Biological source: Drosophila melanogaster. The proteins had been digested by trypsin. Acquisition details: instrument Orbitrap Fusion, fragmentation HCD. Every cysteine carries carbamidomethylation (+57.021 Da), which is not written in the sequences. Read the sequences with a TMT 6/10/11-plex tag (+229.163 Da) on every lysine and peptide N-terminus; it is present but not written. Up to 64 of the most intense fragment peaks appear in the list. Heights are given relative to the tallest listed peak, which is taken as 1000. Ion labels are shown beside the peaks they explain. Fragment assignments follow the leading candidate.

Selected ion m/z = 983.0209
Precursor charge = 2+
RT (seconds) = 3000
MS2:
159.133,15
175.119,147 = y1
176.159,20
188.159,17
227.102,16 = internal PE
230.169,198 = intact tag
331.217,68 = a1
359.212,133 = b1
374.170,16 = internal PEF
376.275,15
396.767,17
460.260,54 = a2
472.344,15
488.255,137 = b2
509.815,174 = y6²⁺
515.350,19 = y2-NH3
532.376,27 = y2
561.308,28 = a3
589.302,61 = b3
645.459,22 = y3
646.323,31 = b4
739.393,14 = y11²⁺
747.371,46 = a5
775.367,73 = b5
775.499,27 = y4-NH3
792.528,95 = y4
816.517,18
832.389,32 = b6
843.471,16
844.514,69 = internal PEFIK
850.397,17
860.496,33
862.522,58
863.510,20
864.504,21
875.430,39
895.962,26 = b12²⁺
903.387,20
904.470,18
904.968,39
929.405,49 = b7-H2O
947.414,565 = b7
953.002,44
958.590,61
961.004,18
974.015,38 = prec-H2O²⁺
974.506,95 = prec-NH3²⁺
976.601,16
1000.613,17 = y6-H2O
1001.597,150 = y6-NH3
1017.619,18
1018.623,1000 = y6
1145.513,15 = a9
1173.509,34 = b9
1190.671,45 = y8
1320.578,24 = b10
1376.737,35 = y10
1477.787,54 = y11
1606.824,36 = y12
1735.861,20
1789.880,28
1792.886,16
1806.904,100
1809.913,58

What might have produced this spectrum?
EETGEGDPEFIKR (confidence 99%)

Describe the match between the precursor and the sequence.
The theoretical value, m/z 983.0201, yields a relative error of +0.8 ppm.

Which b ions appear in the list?
b1, b2, b3, b4, b5, b6, b7, b9, b10 and b12.

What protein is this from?
Isoform 7 of Troponin T, skeletal muscle (up, P19351-7), residues 21 to 33.

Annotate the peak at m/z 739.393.
The identity of the m/z 739.393 peak is y11²⁺: the last 11 residues (TGEGDPEFIKR), charge 2+.